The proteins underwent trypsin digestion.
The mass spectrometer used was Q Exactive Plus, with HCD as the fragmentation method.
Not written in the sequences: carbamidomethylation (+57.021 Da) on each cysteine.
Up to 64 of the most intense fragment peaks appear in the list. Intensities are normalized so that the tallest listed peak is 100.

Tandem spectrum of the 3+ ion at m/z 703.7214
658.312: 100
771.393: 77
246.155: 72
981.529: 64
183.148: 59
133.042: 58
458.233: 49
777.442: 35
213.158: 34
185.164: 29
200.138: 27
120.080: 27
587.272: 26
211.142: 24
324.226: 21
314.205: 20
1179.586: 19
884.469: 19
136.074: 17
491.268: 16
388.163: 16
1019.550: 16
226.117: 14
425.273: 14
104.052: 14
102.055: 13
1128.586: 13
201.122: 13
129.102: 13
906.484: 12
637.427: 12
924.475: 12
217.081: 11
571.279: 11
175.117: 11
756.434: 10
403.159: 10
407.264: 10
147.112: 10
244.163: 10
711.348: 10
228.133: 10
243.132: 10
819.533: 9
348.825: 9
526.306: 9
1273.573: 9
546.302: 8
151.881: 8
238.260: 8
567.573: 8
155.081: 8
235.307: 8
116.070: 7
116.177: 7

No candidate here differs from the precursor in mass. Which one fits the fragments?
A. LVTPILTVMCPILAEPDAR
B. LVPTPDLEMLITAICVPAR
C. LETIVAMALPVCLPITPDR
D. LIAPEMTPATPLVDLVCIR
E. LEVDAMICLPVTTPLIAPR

The answer is LVTPILTVMCPILAEPDAR, option A.

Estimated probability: 99%
Fragment ions:
175.117: y1
246.155: y2
458.233: y4
587.272: y5
658.312: y6
771.393: y7
884.469: y8
981.529: y9
491.268: y9^2+
571.279: y10^2+
213.158: b2
314.205: b3
637.427: b6
819.533: b8-18
185.164: a2
183.148: PI-28 internal
201.122: VT internal
211.142: PI internal
324.226: PIL internal
425.273: TPIL internal
102.055: imm(E)
104.052: imm(M)
133.042: imm(C(cam))